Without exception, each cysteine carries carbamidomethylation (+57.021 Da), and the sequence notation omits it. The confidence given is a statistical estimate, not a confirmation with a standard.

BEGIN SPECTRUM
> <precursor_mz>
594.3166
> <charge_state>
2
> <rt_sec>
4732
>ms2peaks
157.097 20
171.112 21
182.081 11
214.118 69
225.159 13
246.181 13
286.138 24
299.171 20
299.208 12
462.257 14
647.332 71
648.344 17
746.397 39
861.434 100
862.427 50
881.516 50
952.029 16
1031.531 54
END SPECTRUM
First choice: GVGLDVANSEVK
Estimated probability: 99%
Mods: none
Theoretical neutral mass: 1186.6194 Da
Matched intensity: 69%
Protein: Chemotaxis protein CheA (chpA, Q9I696)
Position in protein: 2139-2150
Measured neutral mass: 1186.619 Da
Peak identities: 246.18 is y2, 462.26 is y4, 647.33 is y6, 746.40 is y7, 861.43 is y8, 1031.53 is y10, 157.10 is b2, 214.12 is b3, 171.11 is internal GL, 286.14 is internal GLD

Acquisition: The sample was obtained from Pseudomonas aeruginosa PAO1. Conditions of this sample: material: cells; medium: M9 minimal medium; time: 16 h (mid-log phase). The proteins underwent trypsin digestion. Instrument of acquisition: Q Exactive.